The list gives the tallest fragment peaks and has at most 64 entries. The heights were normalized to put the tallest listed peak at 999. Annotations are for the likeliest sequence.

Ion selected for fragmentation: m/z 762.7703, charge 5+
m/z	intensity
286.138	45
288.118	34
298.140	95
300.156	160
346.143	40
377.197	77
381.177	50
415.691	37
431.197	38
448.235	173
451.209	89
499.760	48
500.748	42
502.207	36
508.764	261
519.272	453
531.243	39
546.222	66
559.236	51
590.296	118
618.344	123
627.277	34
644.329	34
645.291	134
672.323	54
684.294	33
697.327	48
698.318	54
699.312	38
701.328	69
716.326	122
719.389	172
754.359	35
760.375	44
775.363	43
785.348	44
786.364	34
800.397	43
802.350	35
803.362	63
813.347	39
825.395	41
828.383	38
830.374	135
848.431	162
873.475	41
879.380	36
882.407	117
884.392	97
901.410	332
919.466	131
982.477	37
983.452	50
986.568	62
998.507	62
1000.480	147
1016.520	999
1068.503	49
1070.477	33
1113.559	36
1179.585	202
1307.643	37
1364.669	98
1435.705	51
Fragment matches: y(10) = 1016.52 | y(5) = 519.27 | b(9) = 901.41 | y(10)^2 = 508.76 | y(11) = 1179.59 | y(4) = 448.24 | y(7) = 719.39 | y(8) = 848.43 | b(3) = 300.16 | b(10) = 1000.48 | b(8) = 830.37 | b(6) = 645.29 | y(9) = 919.47 | y(6) = 618.34 | b(7) = 716.33 | y(11)^2 = 590.30 | y(13) = 1364.67 | b(9)-17 = 884.39 | int(PAE) = 298.14 | y(3) = 377.20 | b(5) = 546.22 | y(10)-18 = 998.51 | b(7)-18 = 698.32 | y(14) = 1435.71 | b(10)-17 = 983.45 | y(10)-18^2 = 499.76 | int(DVA) = 286.14 | int(VMD) = 346.14 | b(8)-17 = 813.35 | b(7)-18 M+1 = 699.31 | b(4) = 431.20 | y(12) = 1307.64 | b(10)-18 = 982.48 | b(11) = 1113.56 | int(TDA) = 288.12 | b(6)-18 = 627.28
Suggested sequence: AEVMDVANAVLDGTDAVMLSAETAAGQYPAETVAAMAR, 99%
Modified residues: none; Molecular formula: C160H261N43O58S3; Theoretical neutral mass: 3808.7958 Da; Precursor mass error: +5.1 ppm; Explained intensity: 79%; Backbone bonds with an ion: 21 of 37; From protein: Pyruvate kinase (pyk, A0A6L9JL40); Protein positions: 299-336; Protein's organism: Photorhabdus laumondii; Measured neutral mass: 3808.815 Da; Order taken from the database: A1-V3, D12-A24, M36-R38

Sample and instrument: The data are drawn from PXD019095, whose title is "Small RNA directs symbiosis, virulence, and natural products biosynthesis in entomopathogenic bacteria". The sample was prepared from Photorhabdus laumondii. Proteins were cut into peptides with trypsin. Acquisition was done on Q Exactive.